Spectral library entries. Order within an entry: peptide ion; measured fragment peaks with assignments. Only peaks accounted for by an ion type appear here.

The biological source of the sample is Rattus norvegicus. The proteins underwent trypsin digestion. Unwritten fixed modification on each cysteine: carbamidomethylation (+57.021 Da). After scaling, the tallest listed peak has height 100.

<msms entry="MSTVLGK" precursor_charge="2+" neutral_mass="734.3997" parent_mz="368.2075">
<mz>104.053 129.103 130.087 147.113 173.129 186.124 189.087 191.085 201.124 204.135 219.080 270.145 288.156 317.219 416.287 517.336 604.368</mz>
<intensity>100 28 16 25 21 12 8 18 12 67 4 39 12 49 9 9 16</intensity>
<annotation>"immonium M" "y1-H2O+" "y1-NH3+" "y1+" "int TV-CO" "y2-H2O+" "int ST" "a2+" "int TV" "y2+" "b2+" "int STV-H2O" "int STV" "y3+" "y4+" "y5+" "y6+"</annotation>
</msms>
Assignment confidence: almost certain

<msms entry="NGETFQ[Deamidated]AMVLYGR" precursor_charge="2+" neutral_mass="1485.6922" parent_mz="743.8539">
<mz>102.056 120.081 136.076 144.077 155.045 158.092 172.072 175.119 187.071 201.087 203.085 203.119 213.087 215.114 221.129 231.098 231.114 232.141 249.124 270.108 277.118 283.103 284.088 288.119 301.115 302.153 348.155 378.180 384.152 385.134 395.204 491.262 508.289 607.356 738.398 809.435 938.478 1085.546 1186.593</mz>
<intensity>68 71 24 47 22 19 85 53 14 10 10 11 17 19 31 12 13 37 21 15 17 14 38 11 67 16 18 17 19 16 52 12 54 45 59 100 89 73 62</intensity>
<annotation>"immonium E" "immonium F" "immonium Y" "a2+" "b2-NH3+" "y1-NH3+" "b2+" "y1+" "int GE" "int Q[Deamidated]A" "int AM" "int MV-CO" "int ET-H2O" "y2-NH3+" "int TF-CO" "int ET" "int MV" "y2+" "int TF" "int GET-H2O" "int FQ[Deamidated]" "b3-H2O+" "b3-NH3+" "int GET" "b3+" "int AMV" "int FQ[Deamidated]A" "y3-NH3+" "b4-H2O+" "b4-NH3+" "y3+" "y4-NH3+" "y4+" "y5+" "y6+" "y7+" "y8+" "y9+" "y10+"</annotation>
</msms>
Assignment confidence: almost certain

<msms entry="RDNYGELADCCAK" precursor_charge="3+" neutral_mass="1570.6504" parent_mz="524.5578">
<mz>102.055 129.102 130.086 133.043 136.076 147.113 218.150 272.135 378.180 386.178 436.095 521.247 538.211 549.240 606.263 653.239 707.311 724.275 735.305</mz>
<intensity>24 38 21 34 100 31 10 6 15 32 6 11 20 10 20 20 32 30 64</intensity>
<annotation>"immonium E" "y1-H2O+" "y1-NH3+" "immonium C(cam)" "immonium Y" "y1+" "y2+" "b2+" "y3+" "b3+" "int DCC" "a4+" "y4+" "b4+" "b5+" "y5+" "a6+" "y6+" "b6+"</annotation>
</msms>
Assignment confidence: almost certain